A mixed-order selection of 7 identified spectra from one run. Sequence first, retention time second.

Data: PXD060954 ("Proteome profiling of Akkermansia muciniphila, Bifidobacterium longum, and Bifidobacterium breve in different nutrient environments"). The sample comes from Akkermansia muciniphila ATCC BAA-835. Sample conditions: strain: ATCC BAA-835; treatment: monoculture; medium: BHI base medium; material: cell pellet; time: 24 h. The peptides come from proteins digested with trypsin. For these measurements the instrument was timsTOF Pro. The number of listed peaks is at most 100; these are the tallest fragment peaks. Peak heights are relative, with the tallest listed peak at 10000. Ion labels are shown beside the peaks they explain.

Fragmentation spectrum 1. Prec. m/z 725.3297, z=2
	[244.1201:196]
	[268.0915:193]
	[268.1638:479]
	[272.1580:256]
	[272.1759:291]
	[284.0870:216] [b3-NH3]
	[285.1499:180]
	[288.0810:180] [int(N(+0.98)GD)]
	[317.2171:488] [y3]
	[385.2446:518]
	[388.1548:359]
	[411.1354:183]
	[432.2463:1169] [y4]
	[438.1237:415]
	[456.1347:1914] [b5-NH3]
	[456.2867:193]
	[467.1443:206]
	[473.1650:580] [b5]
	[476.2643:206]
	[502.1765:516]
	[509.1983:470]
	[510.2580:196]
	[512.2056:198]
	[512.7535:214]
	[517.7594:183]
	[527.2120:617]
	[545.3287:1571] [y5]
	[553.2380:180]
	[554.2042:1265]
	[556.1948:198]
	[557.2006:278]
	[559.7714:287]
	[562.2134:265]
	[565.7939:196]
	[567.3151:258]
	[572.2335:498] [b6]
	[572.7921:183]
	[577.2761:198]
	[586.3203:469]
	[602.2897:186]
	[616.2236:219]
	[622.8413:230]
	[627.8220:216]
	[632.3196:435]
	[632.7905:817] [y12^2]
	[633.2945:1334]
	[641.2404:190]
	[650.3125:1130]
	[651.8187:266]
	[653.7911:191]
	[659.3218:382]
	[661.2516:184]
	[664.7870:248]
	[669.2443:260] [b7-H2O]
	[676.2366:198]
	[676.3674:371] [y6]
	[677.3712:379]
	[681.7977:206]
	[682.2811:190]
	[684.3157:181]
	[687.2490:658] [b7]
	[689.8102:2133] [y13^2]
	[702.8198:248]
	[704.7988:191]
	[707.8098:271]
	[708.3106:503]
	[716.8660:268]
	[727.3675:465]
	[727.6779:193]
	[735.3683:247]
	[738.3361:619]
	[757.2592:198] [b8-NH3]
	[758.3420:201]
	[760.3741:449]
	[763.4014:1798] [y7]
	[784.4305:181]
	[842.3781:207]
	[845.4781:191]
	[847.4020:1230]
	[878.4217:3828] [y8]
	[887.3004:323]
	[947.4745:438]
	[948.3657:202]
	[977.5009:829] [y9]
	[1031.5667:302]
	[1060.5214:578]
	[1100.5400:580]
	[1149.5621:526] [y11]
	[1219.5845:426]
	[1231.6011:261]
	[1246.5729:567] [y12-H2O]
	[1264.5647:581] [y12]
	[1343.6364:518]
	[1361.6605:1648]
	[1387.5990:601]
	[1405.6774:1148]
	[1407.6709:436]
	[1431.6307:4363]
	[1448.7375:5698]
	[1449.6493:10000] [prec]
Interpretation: ANN(+0.98)GDVDSMLDLGK (confidence 98%)
tR = 17.7 min

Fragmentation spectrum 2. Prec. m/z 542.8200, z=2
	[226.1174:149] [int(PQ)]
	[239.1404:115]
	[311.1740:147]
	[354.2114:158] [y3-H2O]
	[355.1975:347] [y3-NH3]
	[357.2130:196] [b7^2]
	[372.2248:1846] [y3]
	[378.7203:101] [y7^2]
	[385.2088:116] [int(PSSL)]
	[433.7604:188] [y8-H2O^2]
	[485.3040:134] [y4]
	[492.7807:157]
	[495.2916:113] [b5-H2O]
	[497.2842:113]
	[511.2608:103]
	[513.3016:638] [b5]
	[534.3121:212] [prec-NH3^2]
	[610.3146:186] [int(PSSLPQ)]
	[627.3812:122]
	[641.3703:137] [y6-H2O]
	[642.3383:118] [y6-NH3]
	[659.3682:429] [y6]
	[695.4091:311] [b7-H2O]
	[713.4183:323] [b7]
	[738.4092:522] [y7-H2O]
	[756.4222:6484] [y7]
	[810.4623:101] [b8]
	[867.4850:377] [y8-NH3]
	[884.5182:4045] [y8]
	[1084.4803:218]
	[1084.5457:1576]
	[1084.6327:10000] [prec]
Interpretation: TVKPSSLPQK (confidence 99%)
tR = 7.8 min

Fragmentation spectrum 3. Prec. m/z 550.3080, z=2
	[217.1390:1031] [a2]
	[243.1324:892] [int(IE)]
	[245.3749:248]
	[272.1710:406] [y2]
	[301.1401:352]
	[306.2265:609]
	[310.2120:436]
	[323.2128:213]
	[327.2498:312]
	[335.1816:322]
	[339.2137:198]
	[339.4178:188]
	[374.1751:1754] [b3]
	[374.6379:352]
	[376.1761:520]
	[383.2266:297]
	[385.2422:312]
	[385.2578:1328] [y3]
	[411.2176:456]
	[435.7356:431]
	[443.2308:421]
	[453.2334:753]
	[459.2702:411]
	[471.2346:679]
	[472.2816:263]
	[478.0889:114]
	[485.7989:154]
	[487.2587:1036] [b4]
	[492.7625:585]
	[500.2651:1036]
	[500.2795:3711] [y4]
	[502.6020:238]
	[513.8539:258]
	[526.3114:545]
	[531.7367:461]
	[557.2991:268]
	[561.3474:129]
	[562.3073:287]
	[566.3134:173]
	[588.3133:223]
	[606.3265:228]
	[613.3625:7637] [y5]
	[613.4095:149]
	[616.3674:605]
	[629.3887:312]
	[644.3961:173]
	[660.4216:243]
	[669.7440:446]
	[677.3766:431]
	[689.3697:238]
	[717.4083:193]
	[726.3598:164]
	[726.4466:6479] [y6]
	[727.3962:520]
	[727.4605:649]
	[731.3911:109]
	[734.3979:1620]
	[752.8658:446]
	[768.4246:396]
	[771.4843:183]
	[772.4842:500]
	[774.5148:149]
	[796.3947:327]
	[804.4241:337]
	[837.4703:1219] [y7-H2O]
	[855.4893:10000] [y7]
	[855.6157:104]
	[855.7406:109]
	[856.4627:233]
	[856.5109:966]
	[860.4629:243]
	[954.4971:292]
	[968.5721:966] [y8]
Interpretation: MIEIIDLPR (confidence 90%)
tR = 21.4 min

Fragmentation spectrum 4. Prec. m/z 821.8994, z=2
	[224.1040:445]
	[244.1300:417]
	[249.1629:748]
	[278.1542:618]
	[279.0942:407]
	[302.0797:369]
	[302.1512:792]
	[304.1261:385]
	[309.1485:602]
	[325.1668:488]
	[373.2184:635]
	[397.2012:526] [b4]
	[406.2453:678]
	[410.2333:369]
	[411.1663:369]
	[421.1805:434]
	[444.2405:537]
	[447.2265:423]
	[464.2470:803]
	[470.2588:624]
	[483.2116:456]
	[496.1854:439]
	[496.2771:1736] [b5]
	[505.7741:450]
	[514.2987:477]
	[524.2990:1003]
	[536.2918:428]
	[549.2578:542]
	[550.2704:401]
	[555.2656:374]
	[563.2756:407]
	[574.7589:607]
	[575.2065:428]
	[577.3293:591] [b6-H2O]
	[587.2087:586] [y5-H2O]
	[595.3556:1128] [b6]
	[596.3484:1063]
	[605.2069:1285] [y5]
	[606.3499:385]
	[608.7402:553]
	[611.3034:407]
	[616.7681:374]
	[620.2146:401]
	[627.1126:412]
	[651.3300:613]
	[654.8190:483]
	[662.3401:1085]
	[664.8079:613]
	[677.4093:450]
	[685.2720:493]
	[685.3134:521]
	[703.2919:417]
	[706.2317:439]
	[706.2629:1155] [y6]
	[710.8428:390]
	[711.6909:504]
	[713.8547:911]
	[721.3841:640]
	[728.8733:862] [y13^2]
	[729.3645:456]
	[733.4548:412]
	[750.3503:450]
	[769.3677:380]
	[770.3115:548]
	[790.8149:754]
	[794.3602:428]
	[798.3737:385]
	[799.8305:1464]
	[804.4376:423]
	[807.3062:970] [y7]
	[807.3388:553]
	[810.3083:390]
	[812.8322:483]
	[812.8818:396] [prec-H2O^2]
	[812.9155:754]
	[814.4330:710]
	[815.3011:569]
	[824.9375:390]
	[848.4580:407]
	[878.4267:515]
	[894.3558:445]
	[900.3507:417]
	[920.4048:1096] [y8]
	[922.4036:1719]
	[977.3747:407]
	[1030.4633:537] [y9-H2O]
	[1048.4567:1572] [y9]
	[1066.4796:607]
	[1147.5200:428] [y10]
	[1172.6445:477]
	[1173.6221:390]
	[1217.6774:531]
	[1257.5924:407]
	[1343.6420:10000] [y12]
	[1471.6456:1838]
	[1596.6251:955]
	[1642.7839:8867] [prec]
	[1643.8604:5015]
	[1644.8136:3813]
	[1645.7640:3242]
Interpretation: ADIPVVQITTGTMC(+57.02)H (confidence 99%)
tR = 19.6 min

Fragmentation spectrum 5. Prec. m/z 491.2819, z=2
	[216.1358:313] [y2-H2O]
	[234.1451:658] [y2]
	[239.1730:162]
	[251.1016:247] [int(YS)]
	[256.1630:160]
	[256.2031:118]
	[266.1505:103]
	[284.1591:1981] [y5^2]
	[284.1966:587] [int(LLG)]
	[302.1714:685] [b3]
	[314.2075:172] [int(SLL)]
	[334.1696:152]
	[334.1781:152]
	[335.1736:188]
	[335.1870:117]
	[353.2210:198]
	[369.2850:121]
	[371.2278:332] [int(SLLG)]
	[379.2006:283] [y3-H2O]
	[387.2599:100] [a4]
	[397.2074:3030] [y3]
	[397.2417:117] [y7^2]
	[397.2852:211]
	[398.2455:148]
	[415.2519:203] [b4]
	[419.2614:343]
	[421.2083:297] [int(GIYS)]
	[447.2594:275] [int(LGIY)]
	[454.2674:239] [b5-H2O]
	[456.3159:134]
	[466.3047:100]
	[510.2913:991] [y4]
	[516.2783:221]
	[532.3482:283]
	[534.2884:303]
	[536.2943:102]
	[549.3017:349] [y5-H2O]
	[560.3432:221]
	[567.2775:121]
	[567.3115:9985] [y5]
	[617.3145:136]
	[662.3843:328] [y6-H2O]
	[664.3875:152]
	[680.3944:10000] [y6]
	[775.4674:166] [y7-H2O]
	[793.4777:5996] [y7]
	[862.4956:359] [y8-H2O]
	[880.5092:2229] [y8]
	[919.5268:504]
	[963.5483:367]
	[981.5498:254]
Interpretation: TSLLGIYSK (confidence 99%)
tR = 17.3 min

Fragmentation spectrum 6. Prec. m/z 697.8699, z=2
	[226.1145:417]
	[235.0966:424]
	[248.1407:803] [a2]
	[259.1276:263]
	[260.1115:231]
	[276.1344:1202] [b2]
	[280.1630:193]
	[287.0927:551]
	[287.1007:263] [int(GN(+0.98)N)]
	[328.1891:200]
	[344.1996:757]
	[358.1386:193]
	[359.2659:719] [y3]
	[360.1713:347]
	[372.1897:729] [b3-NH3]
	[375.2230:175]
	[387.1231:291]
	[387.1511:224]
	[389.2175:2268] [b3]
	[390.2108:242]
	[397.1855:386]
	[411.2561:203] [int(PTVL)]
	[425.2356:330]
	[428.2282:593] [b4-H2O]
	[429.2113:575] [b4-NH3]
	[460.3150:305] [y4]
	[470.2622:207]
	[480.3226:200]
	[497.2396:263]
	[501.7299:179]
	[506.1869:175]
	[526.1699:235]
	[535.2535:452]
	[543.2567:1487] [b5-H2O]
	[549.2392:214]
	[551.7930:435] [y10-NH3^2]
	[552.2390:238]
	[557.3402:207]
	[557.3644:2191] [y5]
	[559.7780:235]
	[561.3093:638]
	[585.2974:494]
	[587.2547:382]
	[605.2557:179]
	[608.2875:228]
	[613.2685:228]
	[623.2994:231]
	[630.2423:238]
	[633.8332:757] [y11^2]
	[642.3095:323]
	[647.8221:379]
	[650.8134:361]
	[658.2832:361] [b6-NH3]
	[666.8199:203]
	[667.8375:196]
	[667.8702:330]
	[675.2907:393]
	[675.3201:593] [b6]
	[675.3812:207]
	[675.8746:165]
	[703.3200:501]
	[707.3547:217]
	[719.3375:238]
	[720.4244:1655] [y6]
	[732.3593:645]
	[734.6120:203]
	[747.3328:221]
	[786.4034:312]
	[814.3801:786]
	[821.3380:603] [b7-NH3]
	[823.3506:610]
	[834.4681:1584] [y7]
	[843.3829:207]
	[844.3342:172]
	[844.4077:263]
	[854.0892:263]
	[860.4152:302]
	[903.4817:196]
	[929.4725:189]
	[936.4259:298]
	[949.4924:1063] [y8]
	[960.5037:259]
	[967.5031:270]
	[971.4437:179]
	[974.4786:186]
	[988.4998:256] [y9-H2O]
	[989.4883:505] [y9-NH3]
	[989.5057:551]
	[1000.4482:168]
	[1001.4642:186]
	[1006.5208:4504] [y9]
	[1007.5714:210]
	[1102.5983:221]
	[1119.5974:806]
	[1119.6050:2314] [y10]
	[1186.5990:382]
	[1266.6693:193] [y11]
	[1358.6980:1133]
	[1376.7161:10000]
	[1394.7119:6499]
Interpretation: QFIGN(+0.98)NYPTVLK (confidence 95%) / QFIGNN(+0.98)YPTVLK (confidence 5%)
The doubt is over which residue is modified.
tR = 18.0 min

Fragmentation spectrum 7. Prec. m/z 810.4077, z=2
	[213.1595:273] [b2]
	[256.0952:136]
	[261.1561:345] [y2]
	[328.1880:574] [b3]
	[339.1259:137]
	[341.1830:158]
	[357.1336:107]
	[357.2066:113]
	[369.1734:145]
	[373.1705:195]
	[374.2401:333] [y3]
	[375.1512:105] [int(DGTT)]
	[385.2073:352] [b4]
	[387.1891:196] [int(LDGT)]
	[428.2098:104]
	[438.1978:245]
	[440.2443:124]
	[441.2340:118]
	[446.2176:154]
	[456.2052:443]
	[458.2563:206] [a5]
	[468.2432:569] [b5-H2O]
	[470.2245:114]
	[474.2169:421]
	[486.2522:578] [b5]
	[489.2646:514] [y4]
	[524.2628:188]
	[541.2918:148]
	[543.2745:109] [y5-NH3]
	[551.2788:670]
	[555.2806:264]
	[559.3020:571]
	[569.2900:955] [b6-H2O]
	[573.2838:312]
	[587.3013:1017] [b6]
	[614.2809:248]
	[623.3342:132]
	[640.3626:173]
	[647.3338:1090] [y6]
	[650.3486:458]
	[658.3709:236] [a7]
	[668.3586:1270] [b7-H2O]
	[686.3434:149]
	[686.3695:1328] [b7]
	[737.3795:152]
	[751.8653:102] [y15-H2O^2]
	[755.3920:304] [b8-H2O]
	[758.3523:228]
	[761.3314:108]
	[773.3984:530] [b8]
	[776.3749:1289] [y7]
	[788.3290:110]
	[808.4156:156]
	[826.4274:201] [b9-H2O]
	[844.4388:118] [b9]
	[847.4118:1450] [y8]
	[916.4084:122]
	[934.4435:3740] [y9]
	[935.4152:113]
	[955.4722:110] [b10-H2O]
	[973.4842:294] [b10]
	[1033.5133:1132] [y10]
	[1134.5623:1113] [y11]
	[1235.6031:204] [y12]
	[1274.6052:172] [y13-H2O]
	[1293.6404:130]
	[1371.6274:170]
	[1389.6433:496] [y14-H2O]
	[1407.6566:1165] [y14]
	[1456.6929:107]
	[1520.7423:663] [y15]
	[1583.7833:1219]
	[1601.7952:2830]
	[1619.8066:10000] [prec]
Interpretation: VLDGTTVSAESADLNK (confidence 99%)
tR = 13.3 min